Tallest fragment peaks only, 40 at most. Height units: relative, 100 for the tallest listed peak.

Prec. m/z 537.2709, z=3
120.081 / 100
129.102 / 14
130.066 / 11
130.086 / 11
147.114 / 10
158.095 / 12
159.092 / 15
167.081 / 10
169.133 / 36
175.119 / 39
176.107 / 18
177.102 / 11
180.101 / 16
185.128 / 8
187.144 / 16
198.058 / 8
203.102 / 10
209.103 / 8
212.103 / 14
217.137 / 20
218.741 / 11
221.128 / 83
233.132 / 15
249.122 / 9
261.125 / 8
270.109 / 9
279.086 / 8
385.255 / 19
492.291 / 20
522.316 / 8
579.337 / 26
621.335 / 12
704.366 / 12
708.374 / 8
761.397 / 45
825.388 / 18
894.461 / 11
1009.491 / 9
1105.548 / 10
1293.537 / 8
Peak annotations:
175.119  y1
385.255  y3
522.316  y4
579.337  y5
708.374  y6
894.461  y7
1105.548  y9
261.125  b2
158.095  y1-17
233.132  a2
159.092  imm. W
Candidate: IM(+15.99)MLPNWEGHPLR
Chance of being right: 90%
Not ruled out: IMM(+15.99)LPNWEGHPLR (prob. 10%)
Too few site-determining ions to place the modification firmly.
Error: +0.2 ppm
Bonds covered: 8 of 12
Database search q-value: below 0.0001
Source protein: NADH-quinone oxidoreductase subunit C/D (nuoC, B4EZC8)
Location: 157-169
Neutral mass: 1608.791 Da

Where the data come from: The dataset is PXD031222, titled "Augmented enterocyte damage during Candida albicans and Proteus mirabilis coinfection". Organisms in this study: Candida albicans and Proteus mirabilis HI4320. The proteins had been digested by trypsin. Which instrument? Q Exactive HF.